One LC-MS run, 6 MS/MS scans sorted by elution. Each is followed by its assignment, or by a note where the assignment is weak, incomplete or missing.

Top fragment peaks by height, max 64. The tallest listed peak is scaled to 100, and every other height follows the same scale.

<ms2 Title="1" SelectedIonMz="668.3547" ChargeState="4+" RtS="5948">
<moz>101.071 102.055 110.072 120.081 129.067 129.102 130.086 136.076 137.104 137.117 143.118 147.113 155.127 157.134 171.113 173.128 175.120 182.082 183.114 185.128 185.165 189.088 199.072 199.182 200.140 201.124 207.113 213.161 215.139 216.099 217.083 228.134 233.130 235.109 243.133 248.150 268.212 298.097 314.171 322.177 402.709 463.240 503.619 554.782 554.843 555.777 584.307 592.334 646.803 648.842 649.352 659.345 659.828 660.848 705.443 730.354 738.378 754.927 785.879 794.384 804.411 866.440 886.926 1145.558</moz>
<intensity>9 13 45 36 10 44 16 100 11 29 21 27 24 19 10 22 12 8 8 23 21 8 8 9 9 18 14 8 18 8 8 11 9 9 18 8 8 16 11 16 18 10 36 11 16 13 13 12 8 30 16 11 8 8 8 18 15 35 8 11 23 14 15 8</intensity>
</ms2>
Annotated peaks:
y1: 147.113
y6: 592.334
y8: 804.411
y8²⁺: 402.709
y14²⁺: 754.927
y14³⁺: 503.619
y1-H2O: 129.102
y1-NH3: 130.086
imm(Q): 101.071
imm(E): 102.055
imm(H): 110.072
imm(Y): 136.076
Peptide call: [Carbamyl]-ESYSVYVYKVLKQVHPDTGISSK
Conf.: 50%
Other contenders: ESYSVYVYK[Carbamyl]VLKQVHPDTGISSK - 5%
These differ only in where the modification sits.

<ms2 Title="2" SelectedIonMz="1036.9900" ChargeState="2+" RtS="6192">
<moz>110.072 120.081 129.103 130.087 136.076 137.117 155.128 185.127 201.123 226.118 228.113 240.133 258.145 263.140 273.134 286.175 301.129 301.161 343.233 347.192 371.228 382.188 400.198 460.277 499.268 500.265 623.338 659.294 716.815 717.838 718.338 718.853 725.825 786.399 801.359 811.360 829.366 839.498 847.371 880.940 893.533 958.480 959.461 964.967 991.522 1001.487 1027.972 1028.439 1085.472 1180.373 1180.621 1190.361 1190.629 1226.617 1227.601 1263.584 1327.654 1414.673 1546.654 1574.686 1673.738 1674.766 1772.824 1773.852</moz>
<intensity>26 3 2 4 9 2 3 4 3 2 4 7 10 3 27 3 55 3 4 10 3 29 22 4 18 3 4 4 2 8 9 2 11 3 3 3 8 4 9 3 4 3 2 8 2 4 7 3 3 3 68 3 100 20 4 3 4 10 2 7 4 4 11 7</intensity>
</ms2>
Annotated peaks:
y3: 347.192
y4: 460.277
y5: 623.338
y6: 786.399
y8: 1001.487
y10: 1226.617
y11: 1327.654
y12: 1414.673
y13: 1574.686
y15: 1772.824
b2: 301.129
b3: 400.198
b4: 499.268
b5: 659.294
b7: 847.371
b12²⁺: 725.825
y1-H2O: 129.103
y1-NH3: 130.087
y2-H2O: 258.145
y16-H2O²⁺: 959.461
b3-H2O: 382.188
b7-H2O: 829.366
b12-H2O²⁺: 716.815
a2: 273.134
prec-H2O²⁺: 1027.972
int. LA: 185.127
int. PQ: 226.118
int. YV: 263.140
imm(H): 110.072
imm(Y): 136.076
Peptide call: HYVVC[Carbamidomethyl]STPQSQYYLAEK
Conf.: 99%

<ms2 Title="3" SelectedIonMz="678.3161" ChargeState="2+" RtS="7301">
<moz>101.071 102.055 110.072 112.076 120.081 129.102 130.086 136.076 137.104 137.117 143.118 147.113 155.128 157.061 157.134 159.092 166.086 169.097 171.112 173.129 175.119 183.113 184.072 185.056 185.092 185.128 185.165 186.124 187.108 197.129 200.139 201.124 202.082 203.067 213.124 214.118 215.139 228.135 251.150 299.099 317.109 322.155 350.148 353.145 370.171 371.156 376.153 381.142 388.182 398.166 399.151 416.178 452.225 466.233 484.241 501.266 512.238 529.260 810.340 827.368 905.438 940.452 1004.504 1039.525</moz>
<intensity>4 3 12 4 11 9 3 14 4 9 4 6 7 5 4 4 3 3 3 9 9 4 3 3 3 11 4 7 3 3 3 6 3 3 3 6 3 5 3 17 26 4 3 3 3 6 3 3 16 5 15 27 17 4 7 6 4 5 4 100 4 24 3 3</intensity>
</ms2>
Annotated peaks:
y1: 175.119
y3: 452.225
y6: 827.368
y7: 940.452
y8: 1039.525
b2: 202.082
b3: 317.109
b4: 416.178
b5: 529.260
y6-NH3: 810.340
b2-H2O: 184.072
b2-NH3: 185.056
b3-H2O: 299.099
b4-H2O: 398.166
b4-NH3: 399.151
b5-NH3: 512.238
a4: 388.182
a5: 501.266
int. SN[Deamidated]: 203.067
int. PYD: 376.153
imm(Y): 136.076
Peptide call: NSN[Deamidated]VIPYDYNR
Conf.: 90%
Other contenders: N[Deamidated]SNVIPYDYNR - 10%
These differ only in where the modification sits.

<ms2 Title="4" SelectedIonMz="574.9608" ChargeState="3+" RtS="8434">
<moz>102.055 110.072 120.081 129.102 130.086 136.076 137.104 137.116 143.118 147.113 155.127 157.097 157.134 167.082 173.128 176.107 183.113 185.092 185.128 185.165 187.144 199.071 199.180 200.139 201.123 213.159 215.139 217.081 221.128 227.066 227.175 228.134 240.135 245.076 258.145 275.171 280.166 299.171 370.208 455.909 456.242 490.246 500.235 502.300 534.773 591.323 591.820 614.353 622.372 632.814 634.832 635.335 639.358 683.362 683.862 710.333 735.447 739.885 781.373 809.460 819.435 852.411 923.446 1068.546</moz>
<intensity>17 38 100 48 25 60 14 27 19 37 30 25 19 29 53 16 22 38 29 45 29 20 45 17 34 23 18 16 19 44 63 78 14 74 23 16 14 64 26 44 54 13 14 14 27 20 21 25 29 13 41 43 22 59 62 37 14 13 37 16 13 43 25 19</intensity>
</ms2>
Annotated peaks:
y1: 147.113
y2: 275.171
y4: 502.300
y5: 639.358
y9: 1068.546
y9²⁺: 534.773
y10²⁺: 591.323
y11²⁺: 634.832
y12²⁺: 683.362
y12³⁺: 455.909
b2: 245.076
y1-H2O: 129.102
y1-NH3: 130.086
y2-NH3: 258.145
b2-H2O: 227.066
a1: 102.055
a2: 217.081
int. PSLSD: 500.235
imm(H): 110.072
y12³⁺ 13C: 456.242
y10²⁺ 13C: 591.820
y11²⁺ 13C: 635.335
y12²⁺ 13C: 683.862
Peptide call: EDLPSLSDVQHNIQK
Conf.: 99%

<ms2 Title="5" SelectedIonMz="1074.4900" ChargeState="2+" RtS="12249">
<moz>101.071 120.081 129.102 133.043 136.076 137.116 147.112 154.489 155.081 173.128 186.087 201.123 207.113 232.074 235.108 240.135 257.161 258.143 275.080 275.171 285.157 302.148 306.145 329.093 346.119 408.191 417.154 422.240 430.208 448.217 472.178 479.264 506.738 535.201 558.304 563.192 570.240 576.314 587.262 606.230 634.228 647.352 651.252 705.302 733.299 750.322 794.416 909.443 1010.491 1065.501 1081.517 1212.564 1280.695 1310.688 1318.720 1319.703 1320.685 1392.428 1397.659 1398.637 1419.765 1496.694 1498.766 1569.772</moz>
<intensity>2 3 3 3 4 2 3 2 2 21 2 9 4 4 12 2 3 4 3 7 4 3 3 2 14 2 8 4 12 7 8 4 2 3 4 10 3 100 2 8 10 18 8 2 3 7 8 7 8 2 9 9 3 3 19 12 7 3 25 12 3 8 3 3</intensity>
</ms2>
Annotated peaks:
y1: 147.112
y2: 275.171
y3: 422.240
y4: 479.264
y5: 576.314
y6: 647.352
y7: 794.416
y8: 909.443
y9: 1010.491
y10: 1081.517
y11: 1212.564
y13: 1397.659
y14: 1496.694
b2: 235.108
b3: 306.145
b6: 651.252
b7: 750.322
y1-H2O: 129.102
y2-H2O: 257.161
y2-NH3: 258.143
b5-NH3: 563.192
b6-NH3: 634.228
b7-NH3: 733.299
a2: 207.113
int. PG: 155.081
int. NA: 186.087
int. AC[Carbamidomethyl]: 232.074
int. C[Carbamidomethyl]N: 275.080
int. NAV: 285.157
int. PGF: 302.148
int. AC[Carbamidomethyl]N: 346.119
int. AAC[Carbamidomethyl]N: 417.154
int. PGFQ: 430.208
imm(Q): 101.071
imm(F): 120.081
imm(C(cam)): 133.043
imm(Y): 136.076
Peptide call: YAAC[Carbamidomethyl]NAVGQMATDFAPGFQK isolated at M+1
Conf.: 90%

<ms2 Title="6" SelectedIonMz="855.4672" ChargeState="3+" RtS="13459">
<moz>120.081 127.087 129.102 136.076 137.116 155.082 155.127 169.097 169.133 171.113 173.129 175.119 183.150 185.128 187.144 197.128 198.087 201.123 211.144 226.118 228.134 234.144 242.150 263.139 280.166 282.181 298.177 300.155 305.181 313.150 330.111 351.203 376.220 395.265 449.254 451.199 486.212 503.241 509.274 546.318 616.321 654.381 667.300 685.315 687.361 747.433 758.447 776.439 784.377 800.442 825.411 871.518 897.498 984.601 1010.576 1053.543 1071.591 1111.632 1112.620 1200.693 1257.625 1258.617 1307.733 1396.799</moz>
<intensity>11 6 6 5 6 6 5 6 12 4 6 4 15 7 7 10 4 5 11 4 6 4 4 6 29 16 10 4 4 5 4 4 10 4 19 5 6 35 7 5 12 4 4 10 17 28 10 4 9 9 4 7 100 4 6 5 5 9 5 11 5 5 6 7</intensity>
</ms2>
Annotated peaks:
y1: 175.119
y4: 503.241
y5: 616.321
y6: 687.361
y7: 800.442
y8: 897.498
y8²⁺: 449.254
y9: 1010.576
y10: 1111.632
y12: 1307.733
y12²⁺: 654.381
b14: 1257.625
y4-NH3: 486.212
y5-NH3²⁺: 300.155
b3-H2O: 198.087
b8-H2O: 685.315
b9-H2O: 784.377
b12-H2O: 1053.543
int. PA: 169.097
int. PV-CO: 169.133
int. LG: 171.113
int. TV-CO: 173.129
int. LP-CO: 183.150
int. LA: 185.128
int. PV: 197.128
int. TV: 201.123
int. LP: 211.144
int. PVT-H2O: 280.166
int. PLA: 282.181
int. PVT: 298.177
int. LPLA: 395.265
Peptide call: GGTTGETVVGVLGEPVTLPLALPAC[Carbamidomethyl]R
Conf.: 90%

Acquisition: In terms of species, the sample is from Homo sapiens. The sample: material: formalin-fixed paraffin-embedded tumor tissue; clinical group: diffuse large B-cell lymphoma; mixed: patient tumor and super-SILAC cell line standard; extract: tryptic peptides, strong anion exchange fractionation. The proteins were cleaved with trypsin. Precursors were fragmented using HCD.